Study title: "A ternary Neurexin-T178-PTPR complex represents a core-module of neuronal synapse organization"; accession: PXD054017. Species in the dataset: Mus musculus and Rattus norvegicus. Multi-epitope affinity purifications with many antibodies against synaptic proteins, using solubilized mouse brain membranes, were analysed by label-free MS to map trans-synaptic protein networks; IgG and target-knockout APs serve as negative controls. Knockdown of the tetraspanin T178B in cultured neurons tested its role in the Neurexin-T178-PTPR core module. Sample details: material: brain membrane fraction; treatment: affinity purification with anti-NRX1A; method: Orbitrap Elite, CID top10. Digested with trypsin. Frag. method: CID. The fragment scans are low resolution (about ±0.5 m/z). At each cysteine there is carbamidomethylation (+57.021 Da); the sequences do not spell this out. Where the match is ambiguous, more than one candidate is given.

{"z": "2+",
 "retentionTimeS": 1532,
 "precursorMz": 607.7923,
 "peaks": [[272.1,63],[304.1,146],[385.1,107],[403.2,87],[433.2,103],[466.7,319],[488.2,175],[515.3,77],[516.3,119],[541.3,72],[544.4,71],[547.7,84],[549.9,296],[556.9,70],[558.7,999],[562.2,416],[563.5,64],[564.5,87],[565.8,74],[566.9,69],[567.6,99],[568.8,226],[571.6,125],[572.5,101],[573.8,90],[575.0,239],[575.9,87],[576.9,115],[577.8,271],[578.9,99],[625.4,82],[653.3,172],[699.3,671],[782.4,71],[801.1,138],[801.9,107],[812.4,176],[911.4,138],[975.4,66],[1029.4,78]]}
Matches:
* [Gln->pyro-Glu]-QKYLHEEER, 99%
Formula: C53H79N15O18
Calculated mass: 1213.5728 Da
Precursor mass error: -2.2 ppm
Share of listed intensity explained: 35%
Cleavages seen: 6 of 8
Observed mass: 1213.570 Da
Peaks accounted for:
y(2)	304.1
b(3)-H2O	385.1
b(3)	403.2
y(3)	433.2
b(4)	516.3
y(4)	562.2
a(5)	625.4
b(5)	653.3
y(5)	699.3
b(6)	782.4
y(6)	812.4
b(7)	911.4
y(7)	975.4